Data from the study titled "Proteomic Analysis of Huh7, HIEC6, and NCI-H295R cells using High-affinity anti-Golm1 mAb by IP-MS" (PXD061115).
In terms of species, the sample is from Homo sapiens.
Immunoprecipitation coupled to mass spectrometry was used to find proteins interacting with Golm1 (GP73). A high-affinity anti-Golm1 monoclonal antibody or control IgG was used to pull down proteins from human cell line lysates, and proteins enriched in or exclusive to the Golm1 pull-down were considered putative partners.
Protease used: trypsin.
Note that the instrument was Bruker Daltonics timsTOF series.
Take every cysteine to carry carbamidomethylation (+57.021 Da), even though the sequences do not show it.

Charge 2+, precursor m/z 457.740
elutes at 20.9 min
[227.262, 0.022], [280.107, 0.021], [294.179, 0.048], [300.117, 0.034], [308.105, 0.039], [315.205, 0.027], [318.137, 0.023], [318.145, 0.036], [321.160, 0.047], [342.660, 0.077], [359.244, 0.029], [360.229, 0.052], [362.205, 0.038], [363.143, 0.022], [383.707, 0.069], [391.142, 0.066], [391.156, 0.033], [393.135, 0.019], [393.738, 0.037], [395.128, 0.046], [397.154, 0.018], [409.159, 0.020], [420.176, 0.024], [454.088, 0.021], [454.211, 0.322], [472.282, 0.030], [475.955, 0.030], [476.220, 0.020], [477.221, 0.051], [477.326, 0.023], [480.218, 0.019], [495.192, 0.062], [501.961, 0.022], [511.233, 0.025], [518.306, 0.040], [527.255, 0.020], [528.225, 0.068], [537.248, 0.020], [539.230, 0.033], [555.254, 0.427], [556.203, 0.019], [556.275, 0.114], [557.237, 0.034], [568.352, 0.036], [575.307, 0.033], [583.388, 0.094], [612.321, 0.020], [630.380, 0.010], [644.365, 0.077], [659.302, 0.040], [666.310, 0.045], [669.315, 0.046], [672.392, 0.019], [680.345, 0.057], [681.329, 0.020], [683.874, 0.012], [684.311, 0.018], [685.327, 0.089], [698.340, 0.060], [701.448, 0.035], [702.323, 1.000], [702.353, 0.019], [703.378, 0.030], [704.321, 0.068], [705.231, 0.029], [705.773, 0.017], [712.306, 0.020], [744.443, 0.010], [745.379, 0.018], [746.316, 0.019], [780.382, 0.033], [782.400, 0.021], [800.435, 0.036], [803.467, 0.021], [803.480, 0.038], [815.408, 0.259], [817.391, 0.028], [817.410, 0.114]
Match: VLFTCFK
Estimated confidence: 0.99
PTMs: only the fixed ones
Elemental formula: C44H67N9O10S
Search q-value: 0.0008
Order taken from the database: F6-K7
Peak annotations:
- internal-CF-CO, 280.107
- y2, 294.179
- internal-CF, 308.105
- y5-H2O++, 342.660
- b3, 360.229
- internal-LFT, 362.205
- y3, 454.211
- y4-H2O, 537.248
- y4, 555.254
- y5-H2O, 684.311
- y5, 702.323
- y6, 815.408